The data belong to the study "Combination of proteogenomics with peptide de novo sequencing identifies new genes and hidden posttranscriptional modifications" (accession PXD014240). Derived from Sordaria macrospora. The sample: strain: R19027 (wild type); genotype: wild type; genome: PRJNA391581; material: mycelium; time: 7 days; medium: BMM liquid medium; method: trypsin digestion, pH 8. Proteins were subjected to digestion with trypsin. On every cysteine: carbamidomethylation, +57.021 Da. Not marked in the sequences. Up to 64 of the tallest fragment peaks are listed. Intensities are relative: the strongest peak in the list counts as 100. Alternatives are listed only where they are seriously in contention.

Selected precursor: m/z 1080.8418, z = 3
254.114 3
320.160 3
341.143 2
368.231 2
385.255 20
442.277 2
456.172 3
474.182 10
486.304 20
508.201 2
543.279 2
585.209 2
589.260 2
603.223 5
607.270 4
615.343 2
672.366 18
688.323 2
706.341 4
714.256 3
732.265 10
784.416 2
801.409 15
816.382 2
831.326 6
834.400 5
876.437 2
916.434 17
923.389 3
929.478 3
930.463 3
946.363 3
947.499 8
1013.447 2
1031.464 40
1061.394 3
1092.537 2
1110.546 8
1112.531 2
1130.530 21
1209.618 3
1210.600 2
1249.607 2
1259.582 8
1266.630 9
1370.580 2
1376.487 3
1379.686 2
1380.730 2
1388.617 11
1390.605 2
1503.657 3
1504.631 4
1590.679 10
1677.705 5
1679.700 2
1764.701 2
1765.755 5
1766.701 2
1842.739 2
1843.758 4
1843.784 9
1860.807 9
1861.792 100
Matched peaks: {"385.255": "y3", "486.304": "y4", "615.343": "y5", "672.366": "y6", "801.409": "y7", "916.434": "y8", "1031.464": "y9", "1130.530": "y10", "1259.582": "y11", "1388.617": "y12", "1503.657": "y13", "1590.679": "y14", "1677.705": "y15", "1861.792": "y17", "508.201": "b5", "607.270": "b6", "706.341": "b7", "834.400": "b8", "1110.546": "b10", "1209.618": "b11", "1266.630": "b12", "368.231": "y3-NH3", "1013.447": "y9-H2O", "1112.531": "y10-H2O", "1843.784": "y17-H2O", "589.260": "b6-H2O", "688.323": "b7-H2O", "816.382": "b8-H2O", "929.478": "b9-H2O", "930.463": "b9-NH3", "1092.537": "b10-H2O", "1249.607": "b12-NH3", "320.160": "internal YVG", "474.182": "internal PSSSD", "603.223": "internal PSSSDE"}
Top candidate: YAGSEVVQLYVGIPSSSDEEVDDEGETPIR - 99%
Mods: none; Formula: C139H214N34O55; Monoisotopic mass: 3239.4994 Da; Precursor mass error: +1.3 ppm; Matched intensity: 79%; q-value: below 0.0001; Measured neutral mass: 3239.504 Da